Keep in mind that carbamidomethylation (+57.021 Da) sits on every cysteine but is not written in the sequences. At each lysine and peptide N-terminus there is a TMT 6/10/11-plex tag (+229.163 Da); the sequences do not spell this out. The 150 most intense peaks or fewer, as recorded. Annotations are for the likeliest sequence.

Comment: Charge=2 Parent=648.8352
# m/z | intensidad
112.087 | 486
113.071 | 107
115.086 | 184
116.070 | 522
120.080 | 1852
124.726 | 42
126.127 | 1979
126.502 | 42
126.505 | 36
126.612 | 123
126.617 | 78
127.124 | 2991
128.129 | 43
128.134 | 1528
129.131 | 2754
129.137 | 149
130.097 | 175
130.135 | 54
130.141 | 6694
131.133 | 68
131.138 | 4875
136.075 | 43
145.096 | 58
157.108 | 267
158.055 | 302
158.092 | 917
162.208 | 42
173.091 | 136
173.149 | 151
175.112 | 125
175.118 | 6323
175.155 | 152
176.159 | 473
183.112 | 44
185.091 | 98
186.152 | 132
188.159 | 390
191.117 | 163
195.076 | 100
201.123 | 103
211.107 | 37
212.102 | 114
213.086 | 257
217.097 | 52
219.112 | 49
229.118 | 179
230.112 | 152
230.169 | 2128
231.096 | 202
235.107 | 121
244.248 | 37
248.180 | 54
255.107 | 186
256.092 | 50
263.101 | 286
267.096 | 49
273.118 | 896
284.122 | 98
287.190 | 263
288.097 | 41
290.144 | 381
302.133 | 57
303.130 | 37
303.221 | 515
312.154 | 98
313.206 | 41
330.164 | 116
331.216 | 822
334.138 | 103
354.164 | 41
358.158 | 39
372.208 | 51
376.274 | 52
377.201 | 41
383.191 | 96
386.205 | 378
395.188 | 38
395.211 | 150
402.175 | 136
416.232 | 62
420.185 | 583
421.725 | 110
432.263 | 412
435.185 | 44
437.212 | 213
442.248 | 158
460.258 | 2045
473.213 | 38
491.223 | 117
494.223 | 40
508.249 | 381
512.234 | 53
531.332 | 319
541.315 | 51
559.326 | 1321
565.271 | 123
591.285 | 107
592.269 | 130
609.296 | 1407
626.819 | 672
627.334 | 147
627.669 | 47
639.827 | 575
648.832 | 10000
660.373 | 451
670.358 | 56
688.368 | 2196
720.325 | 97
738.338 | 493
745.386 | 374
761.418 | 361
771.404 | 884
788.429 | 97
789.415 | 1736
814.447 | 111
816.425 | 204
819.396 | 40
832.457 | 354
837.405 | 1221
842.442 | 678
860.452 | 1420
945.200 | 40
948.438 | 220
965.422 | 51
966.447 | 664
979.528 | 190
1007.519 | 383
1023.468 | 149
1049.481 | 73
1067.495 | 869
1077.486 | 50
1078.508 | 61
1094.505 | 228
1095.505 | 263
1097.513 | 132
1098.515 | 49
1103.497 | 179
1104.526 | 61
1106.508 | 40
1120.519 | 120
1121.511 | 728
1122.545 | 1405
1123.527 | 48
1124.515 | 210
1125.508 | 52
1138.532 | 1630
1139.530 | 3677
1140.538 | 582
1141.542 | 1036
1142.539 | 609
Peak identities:
mz,ion
112.087,imm(R-NH3)
120.080,imm(F)
126.127,reporter ion
127.124,reporter ion
128.129,reporter ion
128.134,reporter ion
129.131,reporter ion
129.137,reporter ion
130.135,reporter ion
130.141,reporter ion
131.133,reporter ion
131.138,reporter ion
145.096,internal TA-CO
157.108,y1-H2O
158.092,y1-NH3
173.091,internal TA
175.118,y1
191.117,internal AF-CO
201.123,internal EV-CO
211.107,internal EV-H2O
213.086,internal ET-H2O
219.112,internal AF
229.118,internal EV
230.169,whole tag
231.096,internal ET
235.107,internal FD-CO
263.101,internal FD
273.118,y2-NH3
284.122,internal ETA-H2O
290.144,y2
302.133,internal ETA
303.221,a1
312.154,internal VET-H2O
330.164,internal VET
331.216,b1
334.138,internal AFD
358.158,internal EVE
420.185,y3-NH3
432.263,a2
435.185,internal TAFD
437.212,y3
442.248,b2-H2O
460.258,b2
491.223,y4-NH3
508.249,y4
531.332,a3
541.315,b3-H2O
559.326,b3
591.285,y5-H2O
592.269,y5-NH3
609.296,y5
639.827,parent-H2O 2+
648.832,parent 2+
660.373,a4
670.358,b4-H2O
688.368,b4
720.325,y6-H2O
738.338,y6
761.418,a5
771.404,b5-H2O
789.415,b5
819.396,y7-H2O
832.457,a6
837.405,y7
842.442,b6-H2O
860.452,b6
948.438,y8-H2O
966.447,y8
979.528,a7
1007.519,b7
1104.526,b8-H2O
1122.545,b8
Suggested sequence: TEVETAFDR
Posterior probability: 99%
Modifications: only the fixed ones | Chemical formula: C53[13C]4H90N13[15N]O20 | Theoretical neutral mass: 1295.6560 Da | Matched intensity: 79% | Precursor neutral mass: 1295.656 Da | Residues the ladder does not order: none

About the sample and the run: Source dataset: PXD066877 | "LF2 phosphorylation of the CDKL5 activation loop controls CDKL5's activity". The sample under study is from Chlamydomonas reinhardtii. Sample conditions: method: TMT 6-plex, Q Exactive Plus. Protease: trypsin. Fragmentation was carried out by HCD.